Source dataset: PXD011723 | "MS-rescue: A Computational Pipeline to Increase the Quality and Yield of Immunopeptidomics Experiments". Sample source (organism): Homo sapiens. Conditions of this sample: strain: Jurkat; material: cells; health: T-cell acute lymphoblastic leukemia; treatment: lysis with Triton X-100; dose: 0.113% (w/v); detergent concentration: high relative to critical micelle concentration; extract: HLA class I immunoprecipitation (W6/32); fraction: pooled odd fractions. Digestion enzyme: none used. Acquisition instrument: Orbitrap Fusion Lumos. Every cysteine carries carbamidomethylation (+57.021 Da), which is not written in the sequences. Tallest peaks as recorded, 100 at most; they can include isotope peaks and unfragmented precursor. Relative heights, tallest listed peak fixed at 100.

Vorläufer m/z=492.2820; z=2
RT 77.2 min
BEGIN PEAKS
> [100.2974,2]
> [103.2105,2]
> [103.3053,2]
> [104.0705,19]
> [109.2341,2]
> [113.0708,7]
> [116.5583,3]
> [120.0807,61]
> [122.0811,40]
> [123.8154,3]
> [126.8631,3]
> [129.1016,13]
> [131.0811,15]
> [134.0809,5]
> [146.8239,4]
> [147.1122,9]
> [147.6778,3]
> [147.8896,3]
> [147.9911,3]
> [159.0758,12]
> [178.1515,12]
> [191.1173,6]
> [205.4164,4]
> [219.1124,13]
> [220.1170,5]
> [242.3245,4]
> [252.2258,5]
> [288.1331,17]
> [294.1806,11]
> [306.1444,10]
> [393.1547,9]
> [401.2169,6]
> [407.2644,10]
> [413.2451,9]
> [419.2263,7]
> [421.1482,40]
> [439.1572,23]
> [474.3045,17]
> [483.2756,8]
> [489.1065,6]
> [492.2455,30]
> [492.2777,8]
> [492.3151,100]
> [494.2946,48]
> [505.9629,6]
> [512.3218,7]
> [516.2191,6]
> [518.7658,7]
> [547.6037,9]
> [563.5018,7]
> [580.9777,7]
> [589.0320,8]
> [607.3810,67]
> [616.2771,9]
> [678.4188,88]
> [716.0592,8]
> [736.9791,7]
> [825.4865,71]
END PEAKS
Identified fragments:
147.1122 → y1+
294.1806 → y2+
407.2644 → y3+
494.2946 → y4+
607.3810 → y5+
678.4188 → y6+
825.4865 → y7+
413.2451 → y7++
159.0758 → b2+
306.1444 → b3+
129.1016 → y1-H2O+
288.1331 → b3-H2O+
131.0811 → a2+
483.2756 → precursor-H2O++
492.2777 → precursor++
191.1173 → int. FA-CO
219.1124 → int. FA
419.2263 → int. FAIS
120.0807 → immonium F
220.1170 → int. FA iso1
ID: GTFAISLFK - confident, 99%
Chemical formula: C48H74N10O12; Calculated monoisotopic mass: 982.5488 Da; Matched intensity: 53%; Bond coverage: 7 of 8; Source protein: Serpin B8 (SERPINB8, P50452); Measured neutral mass: 982.549 Da